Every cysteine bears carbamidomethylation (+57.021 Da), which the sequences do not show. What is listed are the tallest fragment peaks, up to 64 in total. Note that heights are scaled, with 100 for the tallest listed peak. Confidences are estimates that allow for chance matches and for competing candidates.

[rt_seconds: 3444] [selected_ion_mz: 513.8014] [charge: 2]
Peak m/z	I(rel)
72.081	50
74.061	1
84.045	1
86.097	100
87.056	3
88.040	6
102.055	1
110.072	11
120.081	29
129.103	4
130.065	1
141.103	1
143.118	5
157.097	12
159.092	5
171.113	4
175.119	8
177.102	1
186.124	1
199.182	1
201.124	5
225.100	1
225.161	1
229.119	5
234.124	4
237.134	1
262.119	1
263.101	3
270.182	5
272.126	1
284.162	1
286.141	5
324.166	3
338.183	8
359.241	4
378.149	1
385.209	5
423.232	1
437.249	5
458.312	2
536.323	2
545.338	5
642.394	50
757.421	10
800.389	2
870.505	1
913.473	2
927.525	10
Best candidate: VGLDPSVLAR
Probability correct: 99%
PTMs: none | Molecular formula: C45H79N13O14 | Precursor mass error: +1.3 ppm | Matched intensity: 76% | Bond coverage: 8 of 9 | Measured neutral mass: 1025.588 Da | Residues the ladder does not order: L8-A9
Annotation: Imm-V = 72.081; Imm-L/I = 86.097; Imm-D = 88.040; a2+ = 129.103; int(GL-CO) = 143.118; b2+ = 157.097; int(GL) = 171.113; y1+ = 175.119; int(LD-CO) = 201.124; int(LD) = 229.119; b3+ = 270.182; int(PSV) = 284.162; int(GLD) = 286.141; y3+ = 359.241; b4+ = 385.209; y4+ = 458.312; y5+ = 545.338; y6+ = 642.394; y7+ = 757.421; y8+ = 870.505; y9+ = 927.525

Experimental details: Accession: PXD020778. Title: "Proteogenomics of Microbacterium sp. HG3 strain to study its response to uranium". The biological source of the sample is Microbacterium sp. Experimental condition: strain: HG3. The digesting enzyme was trypsin. Instrument for these spectra: Q Exactive HF.